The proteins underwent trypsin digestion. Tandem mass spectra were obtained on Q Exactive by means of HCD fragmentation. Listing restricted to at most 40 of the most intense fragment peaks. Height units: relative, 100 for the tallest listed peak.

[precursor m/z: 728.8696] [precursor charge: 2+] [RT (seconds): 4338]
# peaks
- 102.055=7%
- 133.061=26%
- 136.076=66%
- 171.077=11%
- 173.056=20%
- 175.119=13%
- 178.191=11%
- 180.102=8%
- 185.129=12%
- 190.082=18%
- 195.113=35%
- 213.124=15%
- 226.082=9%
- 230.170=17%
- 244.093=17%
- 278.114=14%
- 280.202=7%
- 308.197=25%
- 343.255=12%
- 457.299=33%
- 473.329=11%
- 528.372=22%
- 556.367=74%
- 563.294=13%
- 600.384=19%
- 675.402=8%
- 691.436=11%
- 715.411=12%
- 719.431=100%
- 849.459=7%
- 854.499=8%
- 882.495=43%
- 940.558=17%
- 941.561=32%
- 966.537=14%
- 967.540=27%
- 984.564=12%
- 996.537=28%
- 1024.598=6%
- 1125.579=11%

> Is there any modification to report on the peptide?
Yes, modified as follows: a TMT 6/10/11-plex tag on the N-terminus.

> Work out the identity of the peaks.
m/z 102.055: imm E
m/z 133.061: y1
m/z 136.076: imm Y
m/z 173.056: y2-17
m/z 190.082: y2
m/z 230.170: cleaved tag
m/z 244.093: y3-17
m/z 278.114: internal-YN
m/z 343.255: b1
m/z 457.299: b2
m/z 528.372: a3
m/z 556.367: b3
m/z 691.436: a4
m/z 719.431: b4
m/z 854.499: a5
m/z 882.495: b5
m/z 996.537: b6
m/z 1125.579: b7

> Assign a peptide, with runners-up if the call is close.
(tmt)-INVYYNEAAGN
How sure: 99%

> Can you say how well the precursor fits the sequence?
That is an error of +3.4 ppm, since the calculated m/z is 728.8671.